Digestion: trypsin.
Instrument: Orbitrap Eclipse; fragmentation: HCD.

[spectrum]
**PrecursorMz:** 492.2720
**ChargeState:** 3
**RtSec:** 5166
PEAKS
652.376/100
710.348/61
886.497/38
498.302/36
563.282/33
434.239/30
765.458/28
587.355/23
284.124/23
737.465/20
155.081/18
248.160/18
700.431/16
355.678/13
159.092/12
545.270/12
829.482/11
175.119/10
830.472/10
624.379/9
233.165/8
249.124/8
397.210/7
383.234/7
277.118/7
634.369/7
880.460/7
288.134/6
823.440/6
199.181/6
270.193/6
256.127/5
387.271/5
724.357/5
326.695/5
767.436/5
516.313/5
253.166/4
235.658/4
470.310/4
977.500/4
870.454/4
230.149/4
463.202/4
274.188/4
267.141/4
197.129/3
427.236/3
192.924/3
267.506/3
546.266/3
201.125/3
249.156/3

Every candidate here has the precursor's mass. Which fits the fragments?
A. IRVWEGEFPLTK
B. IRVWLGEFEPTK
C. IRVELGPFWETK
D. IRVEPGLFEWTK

D; IRVEPGLFEWTK. Per candidate, the matched b and y ions number 3 for A, 2 for B, 9 for C and 14 for D.

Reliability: firm
Explained peaks: [(155.081, "int PG"), (159.092, "W immonium"), (230.149, "y2-H2O"), (248.160, "y2"), (249.124, "int FE-CO"), (253.166, "b2-NH3"), (270.193, "b2"), (277.118, "int FE"), (284.124, "int EPG"), (288.134, "int WT"), (326.695, "b6²⁺"), (355.678, "y5²⁺"), (383.234, "b7²⁺"), (397.210, "int EPGL"), (434.239, "y3"), (470.310, "a4"), (498.302, "b4"), (545.270, "y4-H2O"), (563.282, "y4"), (624.379, "a6"), (634.369, "b6-H2O"), (652.376, "b6"), (710.348, "y5"), (737.465, "a7"), (765.458, "b7"), (823.440, "y6"), (880.460, "y7"), (977.500, "y8")]